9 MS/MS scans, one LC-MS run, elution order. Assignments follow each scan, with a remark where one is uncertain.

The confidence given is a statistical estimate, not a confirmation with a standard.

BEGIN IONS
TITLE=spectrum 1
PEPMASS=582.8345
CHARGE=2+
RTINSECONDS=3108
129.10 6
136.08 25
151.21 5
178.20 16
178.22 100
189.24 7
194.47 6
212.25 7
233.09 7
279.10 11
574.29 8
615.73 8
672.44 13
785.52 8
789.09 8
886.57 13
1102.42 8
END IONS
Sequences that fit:
1. YDTLLK(+114.04)AVK (probable, 85%)
Marked peaks: immonium Y at 136.08, y5 at 672.44, y7 at 886.57, b2 at 279.10, y6 at 785.52, y1-18 at 129.10

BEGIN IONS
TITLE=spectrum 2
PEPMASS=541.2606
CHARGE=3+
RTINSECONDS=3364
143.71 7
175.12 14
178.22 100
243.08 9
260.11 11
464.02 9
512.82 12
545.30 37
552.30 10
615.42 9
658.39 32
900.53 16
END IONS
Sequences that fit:
1. MQSDMEK(+114.04)IQELR (probable, 90%)
Marked peaks: y4 at 545.30, y5 at 658.39, y6 at 900.53, y1 at 175.12, b2 at 260.11, b2-17 at 243.08

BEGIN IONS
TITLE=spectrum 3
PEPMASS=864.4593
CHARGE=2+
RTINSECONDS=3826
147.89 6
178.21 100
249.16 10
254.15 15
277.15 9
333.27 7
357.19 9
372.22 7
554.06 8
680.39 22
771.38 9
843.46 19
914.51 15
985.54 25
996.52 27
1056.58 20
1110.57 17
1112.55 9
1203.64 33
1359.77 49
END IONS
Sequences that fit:
1. YIVK(+114.04)NPQAYLNYK (favoured, 75%)
2. YIVKNPQAYLNYK(+114.04) (outside chance, 15%)
Localization is not certain.
Marked peaks (first sequence): y8 at 996.52, y9 at 1110.57, a2 at 249.16, b2 at 277.15

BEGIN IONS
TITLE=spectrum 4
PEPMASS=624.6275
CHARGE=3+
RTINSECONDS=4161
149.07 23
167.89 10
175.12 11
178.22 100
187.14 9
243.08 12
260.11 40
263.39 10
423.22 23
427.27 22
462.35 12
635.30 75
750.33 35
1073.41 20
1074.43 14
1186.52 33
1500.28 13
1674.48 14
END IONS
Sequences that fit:
1. MQLAK(+114.04)LC(+57.02)YDPDFEK (probable, 90%)
Marked peaks: y5 at 635.30, b2 at 260.11, y6 at 750.33, y9 at 1186.52, y3 at 423.22, internal LAK(+114.04) at 427.27, y8 at 1073.41, b2-17 at 243.08

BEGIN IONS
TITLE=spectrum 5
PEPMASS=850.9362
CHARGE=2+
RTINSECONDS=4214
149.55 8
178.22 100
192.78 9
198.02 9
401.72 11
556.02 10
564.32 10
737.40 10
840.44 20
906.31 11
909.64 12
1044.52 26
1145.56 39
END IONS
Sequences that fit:
1. EALK(+114.04)TGFFEFQAAK (probable, 90%)
Marked peaks: y10 at 1145.56, y9 at 1044.52, y7 at 840.44, y5 at 564.32

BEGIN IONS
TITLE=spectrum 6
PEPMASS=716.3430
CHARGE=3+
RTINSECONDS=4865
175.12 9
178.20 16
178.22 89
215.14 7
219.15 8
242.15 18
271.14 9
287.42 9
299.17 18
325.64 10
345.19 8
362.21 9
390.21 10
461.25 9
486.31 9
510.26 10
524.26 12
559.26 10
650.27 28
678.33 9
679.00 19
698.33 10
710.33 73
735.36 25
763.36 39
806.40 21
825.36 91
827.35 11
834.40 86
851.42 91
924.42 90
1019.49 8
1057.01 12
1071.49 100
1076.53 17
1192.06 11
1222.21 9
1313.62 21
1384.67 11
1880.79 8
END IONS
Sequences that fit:
1. RGEFC(+57.02)IAK(+114.04)FVDGEWYR (secure, 99%)
Marked peaks: y8 at 1071.49, y6 at 825.36, y7 at 924.42, b7 at 834.40, y5 at 710.33, b6 at 763.36, b5 at 650.27, a6 at 735.36, a7 at 806.40, y9 at 1313.62, b8 at 1076.53, y3 at 524.26, y10 at 1384.67, internal K(+114.04)F at 390.21, b5^2 at 325.64, y1 at 175.12, internal AK(+114.04)F at 461.25

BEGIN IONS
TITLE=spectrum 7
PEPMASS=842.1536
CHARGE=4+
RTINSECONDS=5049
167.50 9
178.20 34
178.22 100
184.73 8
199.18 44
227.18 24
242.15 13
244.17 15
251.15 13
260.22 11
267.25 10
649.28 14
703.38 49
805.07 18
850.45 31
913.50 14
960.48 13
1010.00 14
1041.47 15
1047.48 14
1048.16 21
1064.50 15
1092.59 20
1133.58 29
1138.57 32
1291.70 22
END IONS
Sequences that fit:
1. ILQEYVEHQVDDAM(+15.99)MANAAQK(+114.04)FPFNTPK (outside chance, 30%)
2. ILQEYVEHQVDDAMM(+15.99)ANAAQK(+114.04)FPFNTPK (outside chance, 30%)
Localization is not certain.
Marked peaks (first sequence): y6 at 703.38, a2 at 199.18, y7 at 850.45, b2 at 227.18, y8 at 1092.59, y2 at 244.17

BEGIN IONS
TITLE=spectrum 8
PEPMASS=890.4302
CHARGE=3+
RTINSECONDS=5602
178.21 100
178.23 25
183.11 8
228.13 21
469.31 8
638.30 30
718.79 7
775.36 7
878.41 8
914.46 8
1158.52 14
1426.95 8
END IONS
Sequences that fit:
1. LNLSQDEIK(+114.04)QEVEDYLPSFC(+57.02)K (uncertain, 60%)
Marked peaks: y5 at 638.30, b2 at 228.13, y9 at 1158.52, y7 at 914.46

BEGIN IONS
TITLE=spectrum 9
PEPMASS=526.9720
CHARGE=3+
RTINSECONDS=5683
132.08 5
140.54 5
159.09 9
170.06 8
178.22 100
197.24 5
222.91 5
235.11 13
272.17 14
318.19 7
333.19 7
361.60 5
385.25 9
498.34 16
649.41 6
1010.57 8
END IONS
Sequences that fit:
1. WPVDLVEK(+114.04)LLPR (probable, 90%)
Marked peaks: y4 at 498.34, y2 at 272.17, y3 at 385.25, immonium W at 159.09

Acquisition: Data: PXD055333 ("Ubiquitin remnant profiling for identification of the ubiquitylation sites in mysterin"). Species of origin: Homo sapiens. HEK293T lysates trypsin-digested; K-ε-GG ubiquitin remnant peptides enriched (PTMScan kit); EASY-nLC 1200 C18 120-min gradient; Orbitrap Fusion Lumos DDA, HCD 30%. The sample: strain: HEK293T; material: cells; genotype: mysterin RING finger mutant (H4014N) overexpression; extract: K-ε-GG ubiquitin remnant peptide enrichment. The protease used was trypsin. MS2 spectra: HCD, acquired on Orbitrap Fusion Lumos.